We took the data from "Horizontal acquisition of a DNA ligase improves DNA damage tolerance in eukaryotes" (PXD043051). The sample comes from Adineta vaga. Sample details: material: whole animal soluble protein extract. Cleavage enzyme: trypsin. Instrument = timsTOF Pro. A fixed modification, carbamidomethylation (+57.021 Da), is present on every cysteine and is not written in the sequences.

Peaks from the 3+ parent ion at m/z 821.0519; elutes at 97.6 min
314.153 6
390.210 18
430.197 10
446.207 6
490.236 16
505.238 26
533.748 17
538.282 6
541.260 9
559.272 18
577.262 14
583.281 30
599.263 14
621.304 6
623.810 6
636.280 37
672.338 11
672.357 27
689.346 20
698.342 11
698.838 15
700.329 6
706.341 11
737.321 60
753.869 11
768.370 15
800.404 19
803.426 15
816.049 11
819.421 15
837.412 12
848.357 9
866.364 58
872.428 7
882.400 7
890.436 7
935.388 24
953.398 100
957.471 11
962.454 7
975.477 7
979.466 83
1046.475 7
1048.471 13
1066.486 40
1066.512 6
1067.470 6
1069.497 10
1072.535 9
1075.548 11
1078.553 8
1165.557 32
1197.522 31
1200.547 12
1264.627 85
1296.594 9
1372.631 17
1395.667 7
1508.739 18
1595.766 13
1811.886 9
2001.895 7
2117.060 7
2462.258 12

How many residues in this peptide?
22 amino acid residues.

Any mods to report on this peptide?
Yes, namely oxidation on M17.

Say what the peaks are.
446.21: internal SCVV | 533.75: y10++ | 541.26: b5-H2O | 559.27: b5 | 599.26: y11++ | 636.28: y6 | 672.36: b6 | 698.34: y13++ | 698.84: y13++ isotope | 737.32: y7 | 819.42: b7 | 848.36: y8-H2O | 866.36: y8 | 935.39: y9-H2O | 953.40: y9 | 1048.47: b9-H2O | 1066.49: b9 | 1165.56: b10 | 1197.52: y11 | 1264.63: b11 | 1296.59: y12 | 1395.67: b12 | 1508.74: b13 | 1595.77: b14

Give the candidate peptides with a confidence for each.
LSTEQLFSCVVMLSETM(+15.99)DGAAR (secure, 99%)

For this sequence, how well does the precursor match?
Computed m/z 821.0518, giving +0.2 ppm error.

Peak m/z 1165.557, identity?
The ion b10 gives the peak at m/z 1165.557; it corresponds to the first 10 residues (LSTEQLFSCV), charge 1+.